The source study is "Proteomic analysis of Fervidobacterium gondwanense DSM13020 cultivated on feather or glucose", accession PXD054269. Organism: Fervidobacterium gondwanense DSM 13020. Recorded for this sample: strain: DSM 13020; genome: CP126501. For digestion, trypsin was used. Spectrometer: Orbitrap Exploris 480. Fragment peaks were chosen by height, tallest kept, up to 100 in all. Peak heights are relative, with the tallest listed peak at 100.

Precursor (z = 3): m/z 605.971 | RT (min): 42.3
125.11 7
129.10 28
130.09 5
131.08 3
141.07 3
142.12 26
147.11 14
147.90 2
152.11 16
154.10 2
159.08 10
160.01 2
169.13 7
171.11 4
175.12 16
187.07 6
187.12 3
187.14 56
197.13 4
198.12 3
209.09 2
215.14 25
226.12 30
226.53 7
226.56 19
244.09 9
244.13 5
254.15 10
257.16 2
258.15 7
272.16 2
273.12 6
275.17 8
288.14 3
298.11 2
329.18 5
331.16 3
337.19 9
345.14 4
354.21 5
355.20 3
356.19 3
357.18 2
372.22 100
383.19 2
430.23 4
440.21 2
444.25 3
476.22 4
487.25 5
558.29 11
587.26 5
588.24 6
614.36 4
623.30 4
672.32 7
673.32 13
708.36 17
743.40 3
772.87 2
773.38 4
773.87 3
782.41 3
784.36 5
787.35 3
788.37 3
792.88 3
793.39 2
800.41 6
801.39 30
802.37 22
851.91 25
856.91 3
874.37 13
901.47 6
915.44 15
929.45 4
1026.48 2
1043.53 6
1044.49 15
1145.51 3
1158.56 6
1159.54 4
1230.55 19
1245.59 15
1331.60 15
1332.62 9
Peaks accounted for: {"y1": 147.11, "y2": 275.17, "y3": 372.22, "y4": 487.25, "y4^2": 244.13, "y5": 558.29, "y6": 673.32, "y7": 802.37, "y8": 915.44, "y9": 1043.53, "y10": 1158.56, "y11": 1245.59, "y11^2": 623.30, "y13^2": 708.36, "y14^2": 772.87, "y15^2": 801.39, "y16^2": 851.91, "b2": 215.14, "b3": 272.16, "b8": 773.38, "b9": 901.47, "y1-H2O": 129.10, "y1-NH3": 130.09, "y2-H2O": 257.16, "y2-NH3": 258.15, "y3-H2O": 354.21, "y3-NH3": 355.20, "y7-H2O": 784.36, "y15-NH3^2": 792.88, "b2-H2O": 197.13, "b3-H2O": 254.15, "b4-H2O": 383.19, "b5-H2O": 440.21, "a2": 187.14, "TG-CO internal": 131.08, "TG-H2O internal": 141.07, "TG internal": 159.08, "GL internal": 171.11, "GE internal": 187.07, "PQ-CO internal": 198.12, "PQ internal": 226.12, "GEG internal": 244.09, "SDK internal": 331.16, "TGEG internal": 345.14, "LSDK internal": 444.25}
Leading candidate: LTGEGLSDKIEDADPQK [secure]
Mods: none
Theoretical neutral mass: 1814.8898 Da
Intensity explained: 66%
Bonds covered: 15 of 16
Protein: Probable 2,3-bisphosphoglycerate-independent phosphoglycerate mutase (apgM, A0A1M7T5P0)
Residues: 167-183
Measured neutral mass: 1814.891 Da